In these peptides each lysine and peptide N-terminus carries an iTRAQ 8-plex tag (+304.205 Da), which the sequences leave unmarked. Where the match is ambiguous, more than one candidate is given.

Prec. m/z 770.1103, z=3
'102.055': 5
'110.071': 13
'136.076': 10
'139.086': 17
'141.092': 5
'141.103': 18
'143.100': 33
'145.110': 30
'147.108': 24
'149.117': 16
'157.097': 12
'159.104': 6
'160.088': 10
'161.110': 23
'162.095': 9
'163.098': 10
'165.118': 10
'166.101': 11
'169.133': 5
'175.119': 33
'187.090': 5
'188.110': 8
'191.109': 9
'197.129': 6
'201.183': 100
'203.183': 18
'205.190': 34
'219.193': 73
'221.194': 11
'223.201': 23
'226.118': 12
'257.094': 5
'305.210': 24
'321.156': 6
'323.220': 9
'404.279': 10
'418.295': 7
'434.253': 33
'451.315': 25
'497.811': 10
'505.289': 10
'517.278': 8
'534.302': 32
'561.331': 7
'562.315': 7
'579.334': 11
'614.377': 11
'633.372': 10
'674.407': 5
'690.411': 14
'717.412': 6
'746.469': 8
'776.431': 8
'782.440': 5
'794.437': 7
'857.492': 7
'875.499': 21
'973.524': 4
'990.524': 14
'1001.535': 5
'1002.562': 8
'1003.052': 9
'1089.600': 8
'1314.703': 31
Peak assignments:
imm(E)	102.06
imm(Y)	136.08
y_1	175.12
tag ion	305.21
y_2-17	321.16
b_1	434.25
b_4^2	497.81
b_2	505.29
y_4-17	517.28
y_4	534.30
b_3	562.32
y_5	633.37
b_8^2	717.41
y_7-18	857.49
y_7	875.50
y_8	990.52
y_9	1089.60
y_11	1314.70
Peptide call: EAGKPQVDEIVPVYR
ID confidence: 0.99
Chemical formula: C90[13C]14H170N26[15N]2O30 | Monoisotopic mass: 2307.3048 Da | Precursor error: +1.8 ppm | Intensity explained: 28% | Bond coverage: 10 of 14 | Neutral mass: 2307.309 Da | Stretches of unproven order: P5-Q6, E9-I10, P12-Y14

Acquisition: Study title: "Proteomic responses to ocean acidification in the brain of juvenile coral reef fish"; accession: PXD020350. Taxon: Acanthochromis polyacanthus. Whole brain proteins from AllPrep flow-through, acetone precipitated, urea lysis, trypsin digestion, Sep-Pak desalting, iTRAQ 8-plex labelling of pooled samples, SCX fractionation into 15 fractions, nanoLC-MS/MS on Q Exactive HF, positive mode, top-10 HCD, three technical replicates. The digest was prepared with trypsin. The mass spectrometer was Q Exactive HF.